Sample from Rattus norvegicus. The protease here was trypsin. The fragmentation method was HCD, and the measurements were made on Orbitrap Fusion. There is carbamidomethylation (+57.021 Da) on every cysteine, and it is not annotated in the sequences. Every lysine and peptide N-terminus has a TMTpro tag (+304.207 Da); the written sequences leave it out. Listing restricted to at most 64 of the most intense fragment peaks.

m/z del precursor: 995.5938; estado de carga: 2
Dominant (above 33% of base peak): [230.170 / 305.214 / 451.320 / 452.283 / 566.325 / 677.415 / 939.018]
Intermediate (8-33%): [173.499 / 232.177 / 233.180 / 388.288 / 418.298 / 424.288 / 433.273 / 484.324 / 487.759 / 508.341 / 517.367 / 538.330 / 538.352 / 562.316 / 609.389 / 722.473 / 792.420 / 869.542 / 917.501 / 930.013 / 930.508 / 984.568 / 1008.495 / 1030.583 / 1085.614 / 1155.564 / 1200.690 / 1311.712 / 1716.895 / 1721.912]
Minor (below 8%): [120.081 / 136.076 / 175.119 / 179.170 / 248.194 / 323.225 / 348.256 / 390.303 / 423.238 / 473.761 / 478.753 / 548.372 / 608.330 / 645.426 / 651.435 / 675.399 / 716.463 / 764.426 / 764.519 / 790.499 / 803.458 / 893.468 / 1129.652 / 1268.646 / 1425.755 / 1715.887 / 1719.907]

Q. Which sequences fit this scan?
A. QELQNLVAIPEK (prob. 99%)

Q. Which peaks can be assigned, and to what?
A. 677.415 y3, 305.214 cleaved tag, 451.320 y1, 1200.690 b8, 917.501 b5, 433.273 b1, 1030.583 b6, 562.316 b2, 1129.652 b7, 803.458 b4, 675.399 b3, 790.499 y4

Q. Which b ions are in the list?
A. b1, b2, b3, b4, b5, b6, b7 and b8.

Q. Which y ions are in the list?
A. y1, y3 and y4.